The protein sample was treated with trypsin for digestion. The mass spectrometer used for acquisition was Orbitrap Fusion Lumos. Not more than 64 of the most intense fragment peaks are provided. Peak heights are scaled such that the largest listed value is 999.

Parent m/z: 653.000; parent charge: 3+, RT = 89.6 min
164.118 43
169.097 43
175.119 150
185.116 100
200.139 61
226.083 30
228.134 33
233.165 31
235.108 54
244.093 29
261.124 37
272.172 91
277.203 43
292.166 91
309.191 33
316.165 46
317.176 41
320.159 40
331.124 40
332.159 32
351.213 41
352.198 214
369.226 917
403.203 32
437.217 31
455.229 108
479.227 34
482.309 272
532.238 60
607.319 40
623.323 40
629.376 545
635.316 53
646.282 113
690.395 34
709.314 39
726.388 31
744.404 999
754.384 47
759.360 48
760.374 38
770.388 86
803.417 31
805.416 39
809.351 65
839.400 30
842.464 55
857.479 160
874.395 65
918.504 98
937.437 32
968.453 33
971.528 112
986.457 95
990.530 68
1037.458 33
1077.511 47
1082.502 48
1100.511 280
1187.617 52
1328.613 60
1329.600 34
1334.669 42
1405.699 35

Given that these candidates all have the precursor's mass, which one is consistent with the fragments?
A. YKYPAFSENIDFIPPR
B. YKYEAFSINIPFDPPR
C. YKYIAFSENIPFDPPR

Result: A, YKYPAFSENIDFIPPR. Ion matches (b and y): 19 for A, 7 for B and 7 for C.

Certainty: 99%
Fragment annotation: y1 +R = 175.12, y2 +P = 272.17, y3 +P = 369.23, y3^2+ = 185.12, y4 +I = 482.31, y5 +F = 629.38, y6 +D = 744.40, y7 +I = 857.48, y8 +N = 971.53, y10 +SE = 1187.62, y11 +F = 1334.67, y12 +A = 1405.70, b2 +YK = 292.17, b3 +Y = 455.23, b5 +PA = 623.32, b6 +F = 770.39, b8 +SE = 986.46, b9 +N = 1100.51, b11 +ID = 1328.61, y3-H2O = 351.21, y3-NH3 = 352.20, y6-H2O = 726.39, b3-H2O = 437.22, b7-H2O = 839.40, b8-H2O = 968.45, b9-H2O = 1082.50, int PA = 169.10, int NI-CO = 200.14, int EN-H2O = 226.08, int NI = 228.13, int FS = 235.11, int EN = 244.09, int YP = 261.12, int PAF = 316.17, int SEN = 331.12, int YPA = 332.16, int YPAF = 479.23, int PAFSE = 532.24, int PAFSEN = 646.28